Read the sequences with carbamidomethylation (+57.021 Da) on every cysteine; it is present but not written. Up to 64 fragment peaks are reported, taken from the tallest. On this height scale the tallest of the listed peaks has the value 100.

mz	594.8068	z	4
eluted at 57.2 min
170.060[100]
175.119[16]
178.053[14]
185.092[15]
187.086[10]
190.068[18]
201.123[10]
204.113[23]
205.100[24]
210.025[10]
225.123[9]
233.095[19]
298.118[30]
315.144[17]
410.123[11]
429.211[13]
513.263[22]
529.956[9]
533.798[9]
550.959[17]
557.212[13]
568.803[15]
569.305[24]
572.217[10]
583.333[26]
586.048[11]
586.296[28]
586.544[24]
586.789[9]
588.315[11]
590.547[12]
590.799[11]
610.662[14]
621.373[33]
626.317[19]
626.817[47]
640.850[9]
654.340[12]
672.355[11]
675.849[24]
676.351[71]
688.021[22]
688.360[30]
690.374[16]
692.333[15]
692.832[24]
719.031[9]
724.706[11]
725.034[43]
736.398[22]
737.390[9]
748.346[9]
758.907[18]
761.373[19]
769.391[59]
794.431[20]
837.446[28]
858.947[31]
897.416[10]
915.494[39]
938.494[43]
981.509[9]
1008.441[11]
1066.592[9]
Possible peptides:
- WQTMIEAHVDVKTTDGYLLR (confident, 99%)
PTMs: none
Chemical formula: C106H166N28O32S
Mass error: +1.6 ppm
Bond coverage: 15 of 19
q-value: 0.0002
Source protein: Small ribosomal subunit protein eS1 (RPS3A, P61247)
Order taken from the database: W1-Q2, G16-L19
Annotation:
175.12,y1
298.12,b2-NH3
315.14,b2
529.96,y14+++
533.80,y9++
583.33,y10++
590.55,p-NH3++++
590.80,p-NH3++++ M+1
610.66,y16+++
621.37,y5
640.85,y11++
654.34,y17+++
688.02,y18+++
688.36,y18+++ M+1
690.37,y12++
736.40,y6
758.91,y13++
761.37,b13-H2O++
794.43,y14++
837.45,y7
858.95,y15++
915.49,y16++
938.49,y8
1066.59,y9

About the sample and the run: organism=Homo sapiens. Conditions of this sample: strain: HEK-293T; material: cells. Digested with trypsin. The spectra come from Q Exactive, and fragmentation was by HCD.